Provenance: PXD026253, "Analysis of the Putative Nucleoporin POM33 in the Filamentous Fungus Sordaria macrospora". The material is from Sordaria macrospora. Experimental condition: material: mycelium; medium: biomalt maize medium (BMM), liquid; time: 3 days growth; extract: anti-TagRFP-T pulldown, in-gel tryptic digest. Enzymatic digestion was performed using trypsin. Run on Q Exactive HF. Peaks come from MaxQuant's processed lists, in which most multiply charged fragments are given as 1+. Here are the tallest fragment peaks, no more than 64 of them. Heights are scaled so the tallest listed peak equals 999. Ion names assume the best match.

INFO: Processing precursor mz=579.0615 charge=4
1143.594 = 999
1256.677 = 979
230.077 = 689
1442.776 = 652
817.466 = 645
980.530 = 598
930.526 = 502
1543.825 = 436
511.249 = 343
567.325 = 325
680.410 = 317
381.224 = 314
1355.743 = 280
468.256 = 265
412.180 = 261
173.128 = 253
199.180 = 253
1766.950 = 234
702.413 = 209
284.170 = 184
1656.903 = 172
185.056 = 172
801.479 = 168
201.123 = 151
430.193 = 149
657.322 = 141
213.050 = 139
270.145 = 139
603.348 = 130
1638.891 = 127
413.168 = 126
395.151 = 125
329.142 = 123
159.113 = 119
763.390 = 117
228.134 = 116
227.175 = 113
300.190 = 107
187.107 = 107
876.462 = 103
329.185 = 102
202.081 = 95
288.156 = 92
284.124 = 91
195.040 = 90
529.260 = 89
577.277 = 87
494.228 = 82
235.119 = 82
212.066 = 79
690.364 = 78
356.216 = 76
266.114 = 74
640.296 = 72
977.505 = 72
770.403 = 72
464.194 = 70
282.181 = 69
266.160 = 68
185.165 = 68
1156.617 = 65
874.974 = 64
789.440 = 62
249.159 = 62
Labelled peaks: {"y2": 284.170, "y3": 381.224, "y4": 468.256, "y5": 567.325, "y6": 680.410, "y7": 817.466, "y8": 980.530, "y9": 1143.594, "y10": 1256.677, "y11": 1355.743, "y12": 1442.776, "y13": 1543.825, "y14": 1656.903, "b2": 230.077, "b3": 329.142, "b4": 430.193, "b5": 529.260, "b6": 657.322, "b7": 770.403, "y2-H2O": 266.160, "y14-H2O": 1638.891, "y15-H2O": 1766.950, "b2-H2O": 212.066, "b2-NH3": 213.050, "b4-H2O": 412.180, "b4-NH3": 413.168, "b5-H2O": 511.249, "b6-NH3": 640.296, "a2": 202.081, "internal SV-CO": 159.113, "internal VT-CO": 173.128, "internal SV": 187.107, "internal VT": 201.123, "internal VQ": 228.134, "internal PH": 235.119, "internal TSV-H2O": 270.145, "internal VTV-H2O": 282.181, "internal TSV": 288.156, "internal VTV": 300.190, "internal YYH": 464.194, "internal IYYH": 577.277}
Matches:
* DNVTVQLTSVIYYHIVSPHK: 0.99
PTMs: none
Precursor mass error: +0.2 ppm
Bonds covered: 17 of 19
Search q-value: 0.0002
Source protein: Band 7 domain-containing protein (SMACR_08263, A0A8S8ZQP6)
Order not fixed by the main ion series: D1-N2, H19-K20